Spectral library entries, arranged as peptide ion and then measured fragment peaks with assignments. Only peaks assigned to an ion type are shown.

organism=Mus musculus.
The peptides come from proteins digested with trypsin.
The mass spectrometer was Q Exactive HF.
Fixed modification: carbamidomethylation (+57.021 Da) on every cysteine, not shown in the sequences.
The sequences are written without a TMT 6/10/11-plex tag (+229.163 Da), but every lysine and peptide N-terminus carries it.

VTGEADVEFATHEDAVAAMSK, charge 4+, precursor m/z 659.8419
102.056	21	immonium E
110.072	64	immonium H
120.081	28	immonium F
187.072	6	int. GE
219.080	7	int. MS
230.171	92	tag ion
239.114	12	int. TH
267.109	9	int. HE
297.678	5	y3^2+
301.244	11	a1
329.239	18	b1
364.125	8	int. HED-18
376.276	100	y1
382.136	17	int. HED
430.286	9	b2
453.174	7	int. HEDA
463.308	43	y2
483.184	10	int. THED
487.309	10	b3
594.349	15	y3
616.352	25	b4
665.390	6	y4
687.390	14	b5
734.871	4	b12-18^2+
735.373	4	b12-18^2+ M+1
802.417	78	b6
808.397	11	b13^2+
856.904	10	b14-18^2+
865.909	65	b14^2+
901.428	18	b15^2+
901.928	25	b15^2+ M+1
950.967	4	b16^2+
1030.528	35	b8
1177.599	15	b9
1248.632	17	b10
1331.675	9	b11-18
1349.683	12	b11
Confidence: probable

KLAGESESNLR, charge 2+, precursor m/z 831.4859
112.087	7	immonium R-17
158.093	13	y1-17
175.119	54	y1
202.083	6	int. SN
230.170	100	tag ion
271.177	7	y2-17
288.203	9	y2
385.219	7	y3-17
402.246	6	y3
479.311	13	b5^2+
489.278	37	y4
522.828	7	b6^2+
559.434	19	a1
587.348	22	b7^2+
587.429	41	b1
618.324	5	y5
621.859	9	b8-18^2+
630.865	20	b8^2+
672.517	7	a2
678.880	9	b9-18^2+
687.886	33	b9^2+
700.514	13	b2
705.353	30	y6
743.554	3	a3
744.428	4	b10^2+
744.930	4	b10^2+ M+1
771.553	12	b3
822.480	10	precursor-18^2+
822.975	18	precursor-17^2+
828.572	5	b4
891.417	13	y8
929.622	8	a5
957.616	15	b5
962.455	20	y9
1044.647	5	b6
1075.538	26	y10
1173.693	11	b7
1260.725	4	b8
1374.766	14	b9
Confidence: secure